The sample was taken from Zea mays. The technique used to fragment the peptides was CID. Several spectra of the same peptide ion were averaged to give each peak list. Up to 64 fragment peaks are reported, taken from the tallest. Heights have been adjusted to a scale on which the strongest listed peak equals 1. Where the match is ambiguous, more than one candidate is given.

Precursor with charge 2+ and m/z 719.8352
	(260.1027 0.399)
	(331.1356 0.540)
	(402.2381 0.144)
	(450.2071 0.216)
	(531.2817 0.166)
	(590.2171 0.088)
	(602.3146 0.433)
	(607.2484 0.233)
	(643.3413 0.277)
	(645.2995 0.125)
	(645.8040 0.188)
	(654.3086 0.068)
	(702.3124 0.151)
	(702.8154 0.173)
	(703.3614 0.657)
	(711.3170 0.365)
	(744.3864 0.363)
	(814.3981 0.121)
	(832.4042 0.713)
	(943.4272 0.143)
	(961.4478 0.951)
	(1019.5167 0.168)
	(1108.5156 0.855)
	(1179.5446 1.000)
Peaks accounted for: [(402.24, "y3"), (531.28, "y4"), (602.31, "y5"), (703.36, "y6"), (832.40, "y7"), (961.45, "y8"), (1108.52, "y9"), (1179.54, "y10"), (654.31, "y11²⁺"), (260.10, "b2"), (331.14, "b3"), (607.25, "b5"), (814.40, "y7-H2O"), (943.43, "y8-H2O"), (645.30, "y11-H2O²⁺"), (645.80, "y11-NH3²⁺"), (590.22, "b5-NH3"), (711.32, "p-NH3²⁺")]
Call: MQAFEETAEVQR
Match probability: 99%
Other candidates: -
Mods: none
Formula: C60H95N17O22S
Theoretical neutral mass: 1437.6558 Da
Explained intensity: 84%